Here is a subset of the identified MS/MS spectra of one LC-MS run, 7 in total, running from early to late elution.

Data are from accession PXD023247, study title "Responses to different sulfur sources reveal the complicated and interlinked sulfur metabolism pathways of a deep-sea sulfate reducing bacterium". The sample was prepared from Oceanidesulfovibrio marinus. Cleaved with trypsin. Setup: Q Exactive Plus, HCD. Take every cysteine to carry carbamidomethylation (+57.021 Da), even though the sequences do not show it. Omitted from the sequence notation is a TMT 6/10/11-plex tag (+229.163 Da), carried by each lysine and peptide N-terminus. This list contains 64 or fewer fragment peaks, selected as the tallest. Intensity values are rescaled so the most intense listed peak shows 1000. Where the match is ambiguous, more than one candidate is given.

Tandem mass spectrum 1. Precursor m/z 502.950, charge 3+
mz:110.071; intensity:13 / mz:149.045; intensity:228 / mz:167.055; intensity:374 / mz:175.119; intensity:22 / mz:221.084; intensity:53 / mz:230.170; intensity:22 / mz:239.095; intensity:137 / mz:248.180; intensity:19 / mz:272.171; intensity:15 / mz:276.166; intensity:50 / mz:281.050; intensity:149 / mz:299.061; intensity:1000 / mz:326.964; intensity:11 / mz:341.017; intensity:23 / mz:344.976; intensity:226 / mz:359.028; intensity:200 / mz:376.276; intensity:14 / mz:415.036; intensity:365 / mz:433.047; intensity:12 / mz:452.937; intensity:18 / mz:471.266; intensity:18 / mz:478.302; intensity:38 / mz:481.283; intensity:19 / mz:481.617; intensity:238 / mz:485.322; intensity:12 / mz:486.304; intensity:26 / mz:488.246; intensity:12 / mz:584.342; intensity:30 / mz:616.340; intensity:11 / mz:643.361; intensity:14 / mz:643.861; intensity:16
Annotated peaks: y1 (175.12), cleaved tag (230.17), y2 (276.17), b5++ (478.30), p-CH4SO+++ (481.62), y4-CH4SO (488.25), b7++ (616.34)
Best candidate: VGKPDM[Oxidation]ETR
Estimated probability: 0.90

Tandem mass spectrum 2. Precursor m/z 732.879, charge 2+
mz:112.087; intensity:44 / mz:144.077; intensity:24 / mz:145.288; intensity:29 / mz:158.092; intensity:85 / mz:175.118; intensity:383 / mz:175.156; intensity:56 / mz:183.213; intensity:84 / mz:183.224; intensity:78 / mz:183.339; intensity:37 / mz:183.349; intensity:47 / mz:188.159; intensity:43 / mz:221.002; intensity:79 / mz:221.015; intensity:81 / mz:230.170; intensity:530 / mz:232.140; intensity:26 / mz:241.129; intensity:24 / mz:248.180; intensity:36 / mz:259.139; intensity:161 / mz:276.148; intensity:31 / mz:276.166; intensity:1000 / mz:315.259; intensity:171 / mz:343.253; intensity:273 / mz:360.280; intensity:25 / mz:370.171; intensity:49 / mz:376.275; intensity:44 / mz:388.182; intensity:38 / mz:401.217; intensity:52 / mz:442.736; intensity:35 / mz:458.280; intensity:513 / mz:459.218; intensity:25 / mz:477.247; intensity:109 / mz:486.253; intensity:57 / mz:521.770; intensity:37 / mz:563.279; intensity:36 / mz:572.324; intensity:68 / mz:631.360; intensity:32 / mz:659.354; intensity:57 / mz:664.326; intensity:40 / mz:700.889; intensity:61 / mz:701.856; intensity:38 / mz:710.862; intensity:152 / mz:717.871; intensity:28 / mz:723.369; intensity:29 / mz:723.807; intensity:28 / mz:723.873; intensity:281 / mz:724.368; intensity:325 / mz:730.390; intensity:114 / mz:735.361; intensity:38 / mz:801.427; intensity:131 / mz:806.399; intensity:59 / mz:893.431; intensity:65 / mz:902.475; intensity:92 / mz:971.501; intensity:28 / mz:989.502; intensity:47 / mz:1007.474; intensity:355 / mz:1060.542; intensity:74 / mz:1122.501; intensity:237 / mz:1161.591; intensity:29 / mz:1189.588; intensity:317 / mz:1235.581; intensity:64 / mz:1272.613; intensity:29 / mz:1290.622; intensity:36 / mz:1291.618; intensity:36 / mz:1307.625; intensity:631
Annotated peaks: imm R-NH3 (112.09), y1-NH3 (158.09), y1 (175.12), cleaved tag (230.17), y2-NH3 (259.14), y2 (276.17), a1 (315.26), b1 (343.25), y3-NH3 (388.18), b2 (458.28), y4-NH3 (459.22), y5 (563.28), b3 (572.32), a4 (631.36), b4 (659.35), y6 (664.33), p-H2O++ (723.87), p-NH3++ (724.37), b5 (730.39), y7 (735.36), b6 (801.43), y8 (806.40), y9 (893.43), b7 (902.48), b8-H2O (971.50), b8 (989.50), y10 (1007.47), b9 (1060.54), y11 (1122.50), a10 (1161.59), b10 (1189.59), b11-H2O (1272.61)
Best candidate: IDNSAATSAETR
Estimated probability: 0.99

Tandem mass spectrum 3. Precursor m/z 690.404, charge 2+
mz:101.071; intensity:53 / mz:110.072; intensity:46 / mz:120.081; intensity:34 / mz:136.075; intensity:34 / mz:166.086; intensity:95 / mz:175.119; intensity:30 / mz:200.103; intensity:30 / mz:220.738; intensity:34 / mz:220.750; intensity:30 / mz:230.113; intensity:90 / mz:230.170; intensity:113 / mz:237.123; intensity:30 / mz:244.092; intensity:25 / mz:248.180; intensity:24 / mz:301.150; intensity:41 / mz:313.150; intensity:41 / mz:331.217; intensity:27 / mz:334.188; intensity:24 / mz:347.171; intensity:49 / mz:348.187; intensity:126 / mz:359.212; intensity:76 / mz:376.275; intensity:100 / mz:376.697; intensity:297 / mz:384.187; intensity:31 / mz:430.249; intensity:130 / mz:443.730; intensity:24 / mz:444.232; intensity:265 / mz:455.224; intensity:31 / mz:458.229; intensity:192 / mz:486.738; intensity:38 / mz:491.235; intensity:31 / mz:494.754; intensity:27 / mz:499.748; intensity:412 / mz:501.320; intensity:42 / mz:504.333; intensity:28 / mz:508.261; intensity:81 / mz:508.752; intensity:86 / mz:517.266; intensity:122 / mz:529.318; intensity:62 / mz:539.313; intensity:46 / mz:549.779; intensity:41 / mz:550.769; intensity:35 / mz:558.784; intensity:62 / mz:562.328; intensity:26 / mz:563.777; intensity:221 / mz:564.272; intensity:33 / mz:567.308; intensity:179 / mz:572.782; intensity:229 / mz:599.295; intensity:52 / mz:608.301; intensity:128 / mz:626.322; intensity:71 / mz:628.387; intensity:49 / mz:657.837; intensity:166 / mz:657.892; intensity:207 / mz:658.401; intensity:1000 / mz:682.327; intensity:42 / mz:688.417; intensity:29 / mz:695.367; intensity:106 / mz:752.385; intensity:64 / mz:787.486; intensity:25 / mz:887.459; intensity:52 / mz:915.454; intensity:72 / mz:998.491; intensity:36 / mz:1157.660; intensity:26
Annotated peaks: cleaved tag (230.17), a1 (331.22), b1 (359.21), y1 (376.28), b2 (430.25), a3 (501.32), y3 (504.33), b3 (529.32), b4 (628.39), p-CH4SO++ (658.40), y5-CH4SO (688.42), y6-CH4SO (787.49)
Best candidate: EAVVTM[Oxidation]GAK
Estimated probability: 0.90

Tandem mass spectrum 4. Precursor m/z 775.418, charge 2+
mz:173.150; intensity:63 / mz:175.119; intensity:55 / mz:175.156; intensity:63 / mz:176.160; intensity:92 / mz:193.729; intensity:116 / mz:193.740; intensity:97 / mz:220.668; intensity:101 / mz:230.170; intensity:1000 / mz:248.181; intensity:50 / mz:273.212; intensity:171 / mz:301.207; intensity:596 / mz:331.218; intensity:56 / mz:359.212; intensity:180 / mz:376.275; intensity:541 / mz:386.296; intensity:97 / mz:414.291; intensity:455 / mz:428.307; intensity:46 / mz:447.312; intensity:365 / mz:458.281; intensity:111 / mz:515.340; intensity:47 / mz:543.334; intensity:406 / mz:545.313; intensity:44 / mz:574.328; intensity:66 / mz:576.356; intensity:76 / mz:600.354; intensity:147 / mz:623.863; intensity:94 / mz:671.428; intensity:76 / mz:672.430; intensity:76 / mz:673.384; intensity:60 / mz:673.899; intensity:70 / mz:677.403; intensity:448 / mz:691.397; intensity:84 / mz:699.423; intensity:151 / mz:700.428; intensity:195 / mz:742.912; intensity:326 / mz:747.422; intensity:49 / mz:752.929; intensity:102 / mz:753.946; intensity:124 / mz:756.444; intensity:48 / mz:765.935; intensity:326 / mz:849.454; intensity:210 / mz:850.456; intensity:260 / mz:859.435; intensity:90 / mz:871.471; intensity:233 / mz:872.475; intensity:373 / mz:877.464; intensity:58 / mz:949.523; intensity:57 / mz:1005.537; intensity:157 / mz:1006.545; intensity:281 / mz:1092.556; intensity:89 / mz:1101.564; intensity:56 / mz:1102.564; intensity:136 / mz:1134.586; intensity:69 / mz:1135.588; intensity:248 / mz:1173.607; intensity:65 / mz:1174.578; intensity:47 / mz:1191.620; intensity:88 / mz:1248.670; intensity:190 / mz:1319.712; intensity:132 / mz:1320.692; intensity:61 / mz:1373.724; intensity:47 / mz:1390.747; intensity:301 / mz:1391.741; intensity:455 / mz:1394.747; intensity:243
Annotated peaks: cleaved tag (230.17), a1 (331.22), b1 (359.21), y1 (376.28), b2 (458.28), b3 (545.31), y3-H2O (673.38), y3 (691.40), b6 (859.44), y5 (877.46), y7 (1092.56), y8-H2O (1173.61), y8 (1191.62)
Best candidate: EVSQGEWEK
Estimated probability: 0.90
Apparently also in the isolation window: AIEGVGDTEAK, charge 2, m/z 774.44; its peaks: b2 (414.29), y2 (447.31), b3 (543.33), y3 (576.36), b4 (600.35), y4 (677.40), b5 (699.42), b6 (756.44), y6 (849.45), b7 (871.47), y8 (1005.54), b9 (1101.56), y9 (1134.59)

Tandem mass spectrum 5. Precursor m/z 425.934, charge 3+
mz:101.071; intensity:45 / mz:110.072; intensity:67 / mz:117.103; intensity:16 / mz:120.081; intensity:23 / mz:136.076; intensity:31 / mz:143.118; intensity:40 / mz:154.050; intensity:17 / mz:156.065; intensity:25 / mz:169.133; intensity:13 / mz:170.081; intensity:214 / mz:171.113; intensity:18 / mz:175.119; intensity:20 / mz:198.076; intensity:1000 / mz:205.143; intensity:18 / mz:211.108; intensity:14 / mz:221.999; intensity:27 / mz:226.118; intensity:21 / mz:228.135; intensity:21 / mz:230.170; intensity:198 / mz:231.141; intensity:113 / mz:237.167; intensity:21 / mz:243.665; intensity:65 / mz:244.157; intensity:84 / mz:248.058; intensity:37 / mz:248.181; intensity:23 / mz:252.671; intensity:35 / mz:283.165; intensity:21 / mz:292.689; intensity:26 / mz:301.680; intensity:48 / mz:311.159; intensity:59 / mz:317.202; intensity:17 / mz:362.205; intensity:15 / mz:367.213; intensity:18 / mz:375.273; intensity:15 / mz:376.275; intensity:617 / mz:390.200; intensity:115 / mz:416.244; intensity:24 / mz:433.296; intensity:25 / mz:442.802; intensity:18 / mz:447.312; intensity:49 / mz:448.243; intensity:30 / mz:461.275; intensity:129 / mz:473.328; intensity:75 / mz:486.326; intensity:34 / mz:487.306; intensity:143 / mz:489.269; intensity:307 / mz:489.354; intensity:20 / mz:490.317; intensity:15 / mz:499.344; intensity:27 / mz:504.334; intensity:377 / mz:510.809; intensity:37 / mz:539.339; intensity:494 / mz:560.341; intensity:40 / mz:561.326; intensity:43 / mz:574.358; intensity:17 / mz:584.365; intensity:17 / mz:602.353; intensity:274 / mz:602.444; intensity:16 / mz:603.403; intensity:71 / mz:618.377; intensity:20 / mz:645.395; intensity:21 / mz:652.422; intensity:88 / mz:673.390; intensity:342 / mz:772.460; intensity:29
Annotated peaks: imm Q (101.07), internal AV-CO (143.12), internal AV (171.11), internal VQ (228.14), cleaved tag (230.17), y2-NH3++ (244.16), y2++ (252.67), a1 (362.21), y1 (376.28), b1 (390.20), a2 (461.28), y2-H2O (486.33), y2-NH3 (487.31), b2 (489.27), y2 (504.33), a3 (574.36), b3 (602.35), y3 (603.40), a4 (645.40), b4 (673.39), b5 (772.46)
Best candidate: CVLAVQK
Estimated probability: 0.99

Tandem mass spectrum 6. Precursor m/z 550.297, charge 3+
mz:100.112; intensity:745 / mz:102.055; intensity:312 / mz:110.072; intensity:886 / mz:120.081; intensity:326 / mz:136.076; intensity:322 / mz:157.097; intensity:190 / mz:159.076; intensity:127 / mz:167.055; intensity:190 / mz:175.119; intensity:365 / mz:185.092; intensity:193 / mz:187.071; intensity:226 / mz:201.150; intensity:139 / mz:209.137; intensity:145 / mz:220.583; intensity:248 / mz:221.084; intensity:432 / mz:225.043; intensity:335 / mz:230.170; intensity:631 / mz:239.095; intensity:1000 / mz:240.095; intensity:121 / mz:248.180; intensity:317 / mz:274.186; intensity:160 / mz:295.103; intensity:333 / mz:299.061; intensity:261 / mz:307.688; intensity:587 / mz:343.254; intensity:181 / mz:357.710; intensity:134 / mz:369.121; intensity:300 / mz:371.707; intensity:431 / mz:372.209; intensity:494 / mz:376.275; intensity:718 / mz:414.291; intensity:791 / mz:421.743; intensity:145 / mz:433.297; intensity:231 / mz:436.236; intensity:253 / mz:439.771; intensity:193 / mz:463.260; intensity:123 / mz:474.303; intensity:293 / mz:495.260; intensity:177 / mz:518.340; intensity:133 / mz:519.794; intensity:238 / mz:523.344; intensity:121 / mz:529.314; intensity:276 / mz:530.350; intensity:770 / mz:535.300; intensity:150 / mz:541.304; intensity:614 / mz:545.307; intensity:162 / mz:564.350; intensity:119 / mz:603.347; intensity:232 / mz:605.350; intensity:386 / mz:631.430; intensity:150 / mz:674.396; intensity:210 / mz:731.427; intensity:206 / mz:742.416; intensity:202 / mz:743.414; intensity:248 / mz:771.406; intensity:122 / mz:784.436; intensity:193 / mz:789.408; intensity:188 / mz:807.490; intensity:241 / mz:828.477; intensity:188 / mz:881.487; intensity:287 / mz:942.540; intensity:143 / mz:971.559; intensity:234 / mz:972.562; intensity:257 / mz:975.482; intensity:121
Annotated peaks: imm E (102.06), imm Y (136.08), y1 (175.12), cleaved tag (230.17), y2 (274.19), b1 (343.25), b2 (414.29), y4 (474.30), y5 (603.35), b5 (731.43), y7-H2O (771.41), y7 (789.41)
Best candidate: LAPYGEDAETVVR
Estimated probability: 0.99

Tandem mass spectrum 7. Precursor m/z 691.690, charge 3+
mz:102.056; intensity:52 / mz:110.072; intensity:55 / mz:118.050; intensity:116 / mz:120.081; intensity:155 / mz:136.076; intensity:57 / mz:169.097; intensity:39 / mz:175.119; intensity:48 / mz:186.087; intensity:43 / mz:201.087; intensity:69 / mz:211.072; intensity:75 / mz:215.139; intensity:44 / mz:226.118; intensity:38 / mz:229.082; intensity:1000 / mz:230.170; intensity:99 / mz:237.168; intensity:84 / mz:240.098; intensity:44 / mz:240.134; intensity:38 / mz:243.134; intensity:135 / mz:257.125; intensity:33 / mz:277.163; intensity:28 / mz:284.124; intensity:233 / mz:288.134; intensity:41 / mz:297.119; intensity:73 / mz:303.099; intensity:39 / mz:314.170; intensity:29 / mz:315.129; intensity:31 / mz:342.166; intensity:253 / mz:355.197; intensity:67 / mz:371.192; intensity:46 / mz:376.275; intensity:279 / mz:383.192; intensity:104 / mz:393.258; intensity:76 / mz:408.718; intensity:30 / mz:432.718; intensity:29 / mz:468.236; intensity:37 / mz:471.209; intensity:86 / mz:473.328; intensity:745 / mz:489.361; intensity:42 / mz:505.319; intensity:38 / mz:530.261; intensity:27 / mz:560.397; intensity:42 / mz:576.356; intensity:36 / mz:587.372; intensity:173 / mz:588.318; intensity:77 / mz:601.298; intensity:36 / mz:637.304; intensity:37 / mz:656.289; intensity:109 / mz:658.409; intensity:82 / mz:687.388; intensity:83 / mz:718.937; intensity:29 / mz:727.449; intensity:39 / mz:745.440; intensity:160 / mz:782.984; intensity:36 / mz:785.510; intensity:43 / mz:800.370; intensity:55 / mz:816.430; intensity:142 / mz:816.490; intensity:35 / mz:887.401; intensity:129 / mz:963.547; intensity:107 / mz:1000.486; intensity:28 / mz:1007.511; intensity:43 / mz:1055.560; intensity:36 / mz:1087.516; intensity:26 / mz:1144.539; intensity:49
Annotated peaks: imm E (102.06), imm F (120.08), imm Y (136.08), y1 (175.12), cleaved tag (230.17), b4 (588.32), y5 (637.30), b5 (687.39), y6 (800.37), b6 (816.43), y7 (887.40), y8 (1000.49), b9-H2O (1055.56), y9 (1087.52), y10 (1144.54)
Best candidate: DVGSVELGSLSYNNFSR
Estimated probability: 0.90